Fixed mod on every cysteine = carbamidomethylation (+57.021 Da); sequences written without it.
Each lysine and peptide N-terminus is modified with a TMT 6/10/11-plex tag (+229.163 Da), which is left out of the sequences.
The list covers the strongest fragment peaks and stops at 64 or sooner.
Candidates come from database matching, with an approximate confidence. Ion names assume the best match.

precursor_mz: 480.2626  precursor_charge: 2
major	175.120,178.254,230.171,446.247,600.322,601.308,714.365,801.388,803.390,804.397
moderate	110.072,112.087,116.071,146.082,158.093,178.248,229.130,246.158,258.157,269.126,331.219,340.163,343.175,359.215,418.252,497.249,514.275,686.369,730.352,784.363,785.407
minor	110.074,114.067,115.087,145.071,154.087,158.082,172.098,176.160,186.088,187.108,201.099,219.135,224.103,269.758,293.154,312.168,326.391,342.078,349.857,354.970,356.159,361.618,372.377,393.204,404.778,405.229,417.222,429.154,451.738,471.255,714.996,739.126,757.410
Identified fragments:
112.087: imm R-NH3
158.093: y1-NH3
175.120: y1
186.088: internal-NA
229.130: y2-NH3
230.171: intact tag
246.158: y2
269.126: internal-PGN
331.219: a1
340.163: internal-PGNA
343.175: y3-NH3
356.159: internal-SPGN
359.215: b1
417.222: y4
418.252: a2
446.247: b2
471.255: prec-H2O(2+)
497.249: y5-NH3
514.275: y5
600.322: b4
601.308: y6
686.369: a5
714.365: b5
757.410: a6
785.407: b6
ID: ESPGNAR, 0.99
PTMs: only the fixed ones
Calculated monoisotopic mass: 958.5035 Da
Mass error: +7.4 ppm
Matched intensity: 55%
Bond coverage: 6 of 6
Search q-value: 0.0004
Protein match: Putative K(+)-stimulated pyrophosphate-energized sodium pump (hppA, B8FXV7)
Protein positions: 31-37
Species: Desulfitobacterium hafniense
Residues whose order the peaks leave open: none

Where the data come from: Organism: Desulfitobacterium hafniense DCB-2. Recorded for this sample: strain: DCB-2; material: cells; extract: OFF-Gel peptide fraction; fraction: 07. Enzymatic digestion was performed using trypsin. Instrument: Orbitrap Fusion Lumos; fragmentation: HCD.